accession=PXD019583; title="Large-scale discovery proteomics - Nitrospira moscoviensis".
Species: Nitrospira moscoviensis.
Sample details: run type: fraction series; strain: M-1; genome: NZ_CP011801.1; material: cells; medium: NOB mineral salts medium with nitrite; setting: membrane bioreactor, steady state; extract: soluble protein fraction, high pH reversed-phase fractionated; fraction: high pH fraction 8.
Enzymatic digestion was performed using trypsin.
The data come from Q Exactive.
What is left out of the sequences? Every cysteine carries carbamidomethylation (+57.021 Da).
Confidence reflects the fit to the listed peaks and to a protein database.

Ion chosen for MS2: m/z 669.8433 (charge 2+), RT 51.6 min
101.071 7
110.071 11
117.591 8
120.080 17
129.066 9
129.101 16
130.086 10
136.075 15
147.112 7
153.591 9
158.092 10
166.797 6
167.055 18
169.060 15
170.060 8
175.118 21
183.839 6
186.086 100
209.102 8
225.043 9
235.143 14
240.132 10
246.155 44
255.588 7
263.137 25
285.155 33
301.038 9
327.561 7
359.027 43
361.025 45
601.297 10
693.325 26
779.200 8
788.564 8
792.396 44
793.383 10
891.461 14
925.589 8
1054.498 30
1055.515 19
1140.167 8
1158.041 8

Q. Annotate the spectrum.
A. 175.118 -> y1 +R; 246.155 -> y2 +A; 693.325 -> y6; 792.396 -> y7 +V; 891.461 -> y8 +V; 186.086 -> b2 +GQ; 285.155 -> b3 +V; 169.060 -> b2-NH3; 158.092 -> a2; 235.143 -> int. VY-CO; 263.137 -> int. VY; 101.071 -> Imm-Q; 120.080 -> Imm-F; 136.075 -> Imm-Y

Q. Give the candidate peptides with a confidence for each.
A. GQVYVVGQFDAR
Estimated probability: 99%